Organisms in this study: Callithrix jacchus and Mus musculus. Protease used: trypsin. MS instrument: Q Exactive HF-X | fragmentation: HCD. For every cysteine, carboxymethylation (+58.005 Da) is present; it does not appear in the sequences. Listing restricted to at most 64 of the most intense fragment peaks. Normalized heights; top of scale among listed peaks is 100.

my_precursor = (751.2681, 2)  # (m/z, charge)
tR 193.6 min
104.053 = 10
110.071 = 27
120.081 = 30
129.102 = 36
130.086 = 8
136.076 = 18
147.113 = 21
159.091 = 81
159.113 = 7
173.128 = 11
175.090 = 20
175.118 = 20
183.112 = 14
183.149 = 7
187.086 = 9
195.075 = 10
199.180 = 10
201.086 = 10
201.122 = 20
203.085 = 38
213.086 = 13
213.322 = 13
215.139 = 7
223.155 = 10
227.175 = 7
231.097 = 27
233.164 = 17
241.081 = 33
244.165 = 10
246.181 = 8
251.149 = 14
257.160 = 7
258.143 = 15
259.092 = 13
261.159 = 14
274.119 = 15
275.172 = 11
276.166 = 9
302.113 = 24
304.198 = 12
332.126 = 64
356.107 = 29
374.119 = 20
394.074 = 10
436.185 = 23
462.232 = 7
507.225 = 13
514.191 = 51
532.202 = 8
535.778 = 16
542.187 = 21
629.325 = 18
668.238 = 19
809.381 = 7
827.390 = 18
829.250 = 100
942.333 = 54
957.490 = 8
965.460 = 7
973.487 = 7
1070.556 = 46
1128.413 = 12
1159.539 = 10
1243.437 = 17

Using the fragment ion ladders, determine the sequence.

A precursor at m/z 751.2681 with charge 2+ means a neutral mass of 1500.522 Da.

y series read C-terminus first; origin at water plus a proton (19.018):
y1 147.113: +128.095 = K
y2 275.172: +128.059 = Q
y3 436.185: +161.013 = C(+58.01)
y4 507.225: +71.040 = A
y5 668.238: +161.013 = C(+58.01)
y6 829.250: +161.012 = C(+58.01)
y7 942.333: +113.083 = L/I
y8 1128.413: +186.080 = W
y9 1243.437: +115.024 = D
Remaining mass between the last y ion and MH+: 258.09 = perhaps E + E

Starting from a proton (1.007), the b series reads from the N-terminus:
b2 259.092: +258.085 = a gap that may be C(+58.01) + P, or E + E (this step gives no order)
b3 374.119: +115.027 = D

That gives (258.085 Da)DWLCCACQK; these steps do not settle the rest. L = Leu or Ile.

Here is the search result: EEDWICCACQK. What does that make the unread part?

258.085 Da is EE, whose residues add up to 258.085.
The peptide's calculated mass is 1500.521 Da.

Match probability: 99%
Fragment annotation: y1-H2O = 129.102, y1-NH3 = 130.086, y1 = 147.113, immonium W = 159.091, a2 = 231.097, b2-H2O = 241.081, y2-H2O = 257.160, y2-NH3 = 258.143, b2 = 259.092, int(DW-CO) = 274.119, y2 = 275.172, int(DW) = 302.113, b3-H2O = 356.107, b3 = 374.119, int(CCA) = 394.074, y3 = 436.185, y4 = 507.225, b4-H2O = 542.187, y5 = 668.238, y6 = 829.250, y7 = 942.333, y8 = 1128.413, y9 = 1243.437